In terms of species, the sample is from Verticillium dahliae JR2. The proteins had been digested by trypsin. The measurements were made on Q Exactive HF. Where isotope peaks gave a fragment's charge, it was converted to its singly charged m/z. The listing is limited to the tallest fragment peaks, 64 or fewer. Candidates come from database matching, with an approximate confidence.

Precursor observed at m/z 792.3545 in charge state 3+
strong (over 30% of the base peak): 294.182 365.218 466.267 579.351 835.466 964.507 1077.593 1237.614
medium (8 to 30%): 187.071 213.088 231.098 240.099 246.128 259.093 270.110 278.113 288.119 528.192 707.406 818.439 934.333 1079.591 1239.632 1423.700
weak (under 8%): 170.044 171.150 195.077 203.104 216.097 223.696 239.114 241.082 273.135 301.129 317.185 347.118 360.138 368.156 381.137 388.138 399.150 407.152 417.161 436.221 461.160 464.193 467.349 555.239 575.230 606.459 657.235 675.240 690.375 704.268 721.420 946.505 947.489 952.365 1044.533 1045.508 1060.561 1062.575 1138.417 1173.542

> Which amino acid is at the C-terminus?
It is lysine (K).

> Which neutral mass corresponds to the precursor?
M = (m/z − 1.00728) × 3 = 2374.042 Da.

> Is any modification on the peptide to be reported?
Yes: carbamidomethylation on C10.

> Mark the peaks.
- 964.507: y8
- 466.267: y4
- 835.466: y7
- 1077.593: y9
- 1237.614: y10
- 579.351: y5
- 294.182: y2
- 365.218: y3
- 707.406: y6
- 187.071: b2
- 818.439: y7-NH3
- 231.098: ET internal
- 278.113: YN internal
- 288.119: b3
- 213.088: ET-H2O internal
- 528.192: b5-H2O
- 259.093: EE internal
- 934.333: b8-H2O
- 270.110: b3-H2O
- 1423.700: y11
- 203.104: ET-CO internal
- 360.138: ETE internal
- 241.082: EE-H2O internal
- 690.375: y6-NH3
- 399.150: b4-H2O
- 464.193: YNW internal
- 273.135: NW-CO internal
- 301.129: NW internal
- 946.505: y8-H2O
- 417.161: b4
- 675.240: b6
- 388.138: EEE internal
- 461.160: NWC[Carbamidomethyl] internal
- 1138.417: b9
- 347.118: WC[Carbamidomethyl] internal
- 947.489: y8-NH3
- 1060.561: y9-NH3
- 407.152: EYN internal
- 657.235: b6-H2O

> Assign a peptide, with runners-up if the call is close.
GETEEEYNWC[Carbamidomethyl]LEQQLTAFK
Confidence: very strong, 99%
Alternatives: none found